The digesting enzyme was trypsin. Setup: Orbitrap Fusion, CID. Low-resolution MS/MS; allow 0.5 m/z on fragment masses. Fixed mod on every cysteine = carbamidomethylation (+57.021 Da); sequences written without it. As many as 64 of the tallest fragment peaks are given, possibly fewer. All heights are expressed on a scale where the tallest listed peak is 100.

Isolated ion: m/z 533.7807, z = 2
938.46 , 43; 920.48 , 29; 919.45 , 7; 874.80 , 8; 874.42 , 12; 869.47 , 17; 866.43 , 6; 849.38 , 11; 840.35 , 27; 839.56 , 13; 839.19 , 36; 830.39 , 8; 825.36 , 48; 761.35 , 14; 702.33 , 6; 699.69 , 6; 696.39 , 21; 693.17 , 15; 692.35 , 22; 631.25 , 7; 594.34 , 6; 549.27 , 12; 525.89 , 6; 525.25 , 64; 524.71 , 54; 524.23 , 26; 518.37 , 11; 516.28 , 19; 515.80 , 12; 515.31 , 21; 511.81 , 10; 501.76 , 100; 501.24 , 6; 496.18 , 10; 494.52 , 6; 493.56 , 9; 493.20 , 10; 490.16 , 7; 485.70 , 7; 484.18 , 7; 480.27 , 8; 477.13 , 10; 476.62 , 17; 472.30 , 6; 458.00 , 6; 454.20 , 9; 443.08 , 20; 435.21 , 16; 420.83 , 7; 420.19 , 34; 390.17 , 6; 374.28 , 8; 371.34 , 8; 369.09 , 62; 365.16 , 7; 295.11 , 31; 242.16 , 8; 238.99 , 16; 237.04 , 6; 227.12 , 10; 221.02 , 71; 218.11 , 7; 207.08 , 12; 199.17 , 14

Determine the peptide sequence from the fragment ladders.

The precursor sits at m/z 533.7807 with charge 2+, so the neutral mass is 1065.547 Da.

Stepping through the y ions from the C-terminus, beginning from water plus a proton (19.018):
y2 218.11: +199.09 = possibly A + K/Q
y3 365.16: +147.05 = F
y5 549.27: +184.11 = possibly A + L/I, or P + S
y6 696.39: +147.12 = perhaps F, or M(+15.99)
y7 825.36: +128.97 = E
y8 938.46: +113.10 = L/I
End of the y ladder to MH+: 128.09 = K/Q

b-ion ladder, read starting at the N-terminus, from a single proton (1.007):
b2 242.16: +241.15 = possibly K/Q + L/I
b3 371.34: +129.18 = E
b4 518.37: +147.03 = perhaps F, or M(+15.99)
b6 702.33: +183.96 = possibly A + L/I, or P + S
b7 849.38: +147.05 = F
b8 920.48: +71.10 = A
Difference between MH+ less water and the last b ion: 128.06 = K/Q

Combined: (K/Q)LE[147.03 Da][183.96 Da]FA(K/Q). These steps give only the mass of each gap. Each L may be isoleucine.

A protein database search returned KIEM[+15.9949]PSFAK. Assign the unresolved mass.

- M[+15.9949]: calculated 147.035, observed 147.03
- PS: calculated 184.085, observed 183.96
Whole peptide: calculated 1065.553 Da, measured 1065.547.

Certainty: secure, 99%
Annotation: y2 at 218.11, y3 at 365.16, y5 at 549.27, y6 at 696.39, y7 at 825.36, y8 at 938.46, b2 at 242.16, b3 at 371.34, b4 at 518.37, b6 at 702.33, b7 at 849.38, b8 at 920.48, y4-NH3 at 435.21, b4-NH3 at 501.24, precursor-H2O++ at 525.25